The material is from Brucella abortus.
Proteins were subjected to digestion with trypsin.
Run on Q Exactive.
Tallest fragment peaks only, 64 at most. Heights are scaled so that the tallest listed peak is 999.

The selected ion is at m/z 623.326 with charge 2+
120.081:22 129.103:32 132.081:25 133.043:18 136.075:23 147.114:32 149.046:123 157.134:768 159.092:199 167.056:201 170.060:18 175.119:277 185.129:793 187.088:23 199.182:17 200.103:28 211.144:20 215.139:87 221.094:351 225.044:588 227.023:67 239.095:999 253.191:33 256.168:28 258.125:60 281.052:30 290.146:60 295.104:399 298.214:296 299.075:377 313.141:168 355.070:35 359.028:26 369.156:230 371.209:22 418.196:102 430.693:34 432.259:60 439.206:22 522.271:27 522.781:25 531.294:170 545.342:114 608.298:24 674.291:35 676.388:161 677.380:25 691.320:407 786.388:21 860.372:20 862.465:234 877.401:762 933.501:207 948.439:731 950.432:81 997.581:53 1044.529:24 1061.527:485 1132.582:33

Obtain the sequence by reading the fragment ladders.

Neutral mass 1244.637 Da (precursor m/z 623.326, 2+).

The y ions, taken from the C-terminus, build up from water plus a proton (19.018):
y1 175.119: +156.101 = R
y2 290.146: +115.027 = D
y4 531.294: +241.148 = a gap, perhaps L/I + Q
y5 691.320: +160.026 = C(+57.02)
y6 877.401: +186.081 = W
y7 948.439: +71.038 = A
y8 1061.527: +113.088 = L/I
MH+ minus the last y ion: 184.12 = a gap, perhaps A + L/I

b series read N-terminus first; origin at a proton (1.007):
b2 185.129: +184.122 = a gap, perhaps A + L/I
b3 298.214: +113.085 = L/I

Together the steps give [gap 184.122]LAWC[Carbamidomethyl][gap 241.148]DR, with each open stretch written as its mass. Any L could be I.

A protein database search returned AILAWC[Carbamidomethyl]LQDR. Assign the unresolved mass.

- AI: calculated 184.121, observed 184.122
- LQ: calculated 241.143, observed 241.148
Total: 1244.634 Da calculated, 1244.637 Da from the precursor.

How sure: 99%
Identified fragments:
b2	185.13
a2	157.13
y6	877.40
y7	948.44
y8	1061.53
y5	691.32
b3	298.21
y1	175.12
imm W	159.09
y4	531.29
int AW	258.13
y2	290.15
y5-NH3	674.29
y6-NH3^2+	430.69
int LAW	371.21
y6^2+	439.21
y6-NH3	860.37
imm C(cam)	133.04